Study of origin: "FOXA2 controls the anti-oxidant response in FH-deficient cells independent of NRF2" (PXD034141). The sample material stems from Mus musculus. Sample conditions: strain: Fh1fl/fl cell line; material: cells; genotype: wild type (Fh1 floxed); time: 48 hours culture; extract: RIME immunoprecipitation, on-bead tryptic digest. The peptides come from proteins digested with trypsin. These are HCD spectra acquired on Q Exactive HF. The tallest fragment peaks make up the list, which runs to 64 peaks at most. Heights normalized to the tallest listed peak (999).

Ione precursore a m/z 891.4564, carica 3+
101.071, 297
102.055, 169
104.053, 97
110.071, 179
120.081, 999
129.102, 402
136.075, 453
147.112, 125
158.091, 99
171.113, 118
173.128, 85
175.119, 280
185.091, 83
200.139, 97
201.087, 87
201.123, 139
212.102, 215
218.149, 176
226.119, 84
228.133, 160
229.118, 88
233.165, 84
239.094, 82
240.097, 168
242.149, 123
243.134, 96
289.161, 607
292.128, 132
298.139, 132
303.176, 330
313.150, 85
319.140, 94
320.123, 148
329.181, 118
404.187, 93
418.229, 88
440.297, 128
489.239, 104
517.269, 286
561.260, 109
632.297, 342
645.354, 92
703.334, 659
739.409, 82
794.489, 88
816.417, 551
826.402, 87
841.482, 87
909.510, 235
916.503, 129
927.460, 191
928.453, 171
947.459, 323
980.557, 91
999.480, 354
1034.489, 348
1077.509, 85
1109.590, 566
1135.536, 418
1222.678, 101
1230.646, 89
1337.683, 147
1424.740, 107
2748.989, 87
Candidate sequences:
* GIIRPGSLDAEIDSLTSMLADLDGGR - confident
Chemical formula: C112H190N32O41S
Theoretical neutral mass: 2671.3487 Da
Mass error: -0.5 ppm
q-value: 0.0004
Protein match: Thyroid receptor-interacting protein 6 (Trip6, Q9Z1Y4)
Position in protein: 86-111
Organism: Mus musculus
Measured neutral mass: 2671.347 Da
Order not fixed by the main ion series: G1-I2, I3-R4, P5-L8, D13-S14
Marked peaks: 175.119 y1 | 289.161 y3 | 404.187 y4 | 517.269 y5 | 632.297 y6 | 703.334 y7 | 816.417 y8 | 947.459 y9 | 1034.489 y10 | 1135.536 y11 | 171.113 b2 | 440.297 b4 | 794.489 b8 | 909.510 b9 | 980.557 b10 | 1109.590 b11 | 1222.678 b12 | 1424.740 b14 | 158.091 y1-NH3 | 173.128 int. SL-CO | 201.087 int. AE | 201.123 int. SL | 229.118 int. LD | 243.134 int. EI | 320.123 int. TSM | 102.055 imm E | 104.053 imm M